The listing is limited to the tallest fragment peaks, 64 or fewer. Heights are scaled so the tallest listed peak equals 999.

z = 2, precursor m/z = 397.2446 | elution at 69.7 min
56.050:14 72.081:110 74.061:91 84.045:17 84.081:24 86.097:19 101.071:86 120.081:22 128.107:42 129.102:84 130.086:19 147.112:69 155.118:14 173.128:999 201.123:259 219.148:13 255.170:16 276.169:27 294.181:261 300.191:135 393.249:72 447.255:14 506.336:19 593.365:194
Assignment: TVSLVFK - 99%
Modifications: none
Monoisotopic mass: 792.4745 Da
Mass error: +0.1 ppm
Share of listed intensity explained: 92%
Bonds covered: 5 of 6
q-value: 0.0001
Source protein: Metalloprotease (BATR1942_06230, A0ABM5LWT2)
Residues: 26-32
Protein's organism: Bacillus atrophaeus
Observed mass: 792.475 Da
Order not shown by the fragments: T1-V2
Peak annotations:
Imm-V 72.08
a1 74.06
Imm-K-NH3 84.08
Imm-L/I 86.10
Imm-F 120.08
y1-H2O 129.10
y1-NH3 130.09
y1 147.11
a2 173.13
b2 201.12
y2-H2O 276.17
y2 294.18
VSL internal 300.19
y3 393.25
y4 506.34
y5 593.37

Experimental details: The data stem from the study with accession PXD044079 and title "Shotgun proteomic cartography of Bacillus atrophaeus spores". The sample is from Bacillus atrophaeus ATCC 9372. Conditions of this sample: strain: ATCC 9372; material: spores; extract: SDS-PAGE single band, trypsin digest. The peptides come from proteins digested with trypsin. Instrument for these spectra: Q Exactive HF.